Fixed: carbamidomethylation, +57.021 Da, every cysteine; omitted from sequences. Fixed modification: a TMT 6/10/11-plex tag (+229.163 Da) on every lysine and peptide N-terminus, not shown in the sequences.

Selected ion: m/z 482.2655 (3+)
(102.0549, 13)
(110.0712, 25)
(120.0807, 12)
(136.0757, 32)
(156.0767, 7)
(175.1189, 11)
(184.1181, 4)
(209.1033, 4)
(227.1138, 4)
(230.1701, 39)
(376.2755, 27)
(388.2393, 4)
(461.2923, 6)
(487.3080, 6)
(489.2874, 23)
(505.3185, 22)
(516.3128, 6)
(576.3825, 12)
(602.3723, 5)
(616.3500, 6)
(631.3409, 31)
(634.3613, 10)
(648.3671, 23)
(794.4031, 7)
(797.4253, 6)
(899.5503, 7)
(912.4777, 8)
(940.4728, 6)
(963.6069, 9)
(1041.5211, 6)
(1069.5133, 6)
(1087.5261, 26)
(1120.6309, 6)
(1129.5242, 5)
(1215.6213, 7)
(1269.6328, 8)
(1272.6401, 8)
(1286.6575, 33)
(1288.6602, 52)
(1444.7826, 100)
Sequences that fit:
1) FRDYEEK: 0.99
Chemical formula: C60[13C]8H103N13[15N]2O19
Monoisotopic mass: 1443.7764 Da
Bonds covered: 4 of 6
Precursor neutral mass: 1443.775 Da
Residues the ladder does not order: F1-D3
Assigned peaks:
376.2755  y1
505.3185  y2
634.3613  y3
797.4253  y4
648.3671  b3
940.4728  b5
1069.5133  b6
487.3080  y2-H2O
616.3500  y3-H2O
516.3128  b2-NH3
631.3409  b3-NH3
794.4031  b4-NH3
912.4777  a5
1041.5211  a6
1444.7826  precursor
102.0549  immonium E
120.0807  immonium F
136.0757  immonium Y
230.1701  intact tag

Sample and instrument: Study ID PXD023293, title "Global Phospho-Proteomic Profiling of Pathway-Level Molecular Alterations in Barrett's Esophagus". The sample derives from Homo sapiens. Sample conditions: material: esophageal biopsy; multiplexed: Barrett's esophagus, paired adjacent normal and non-Barrett's control biopsies. Enzyme: trypsin. Acquired on Q Exactive HF-X. Fragment m/z values are singly charged equivalents where a charge could be assigned, and as recorded otherwise.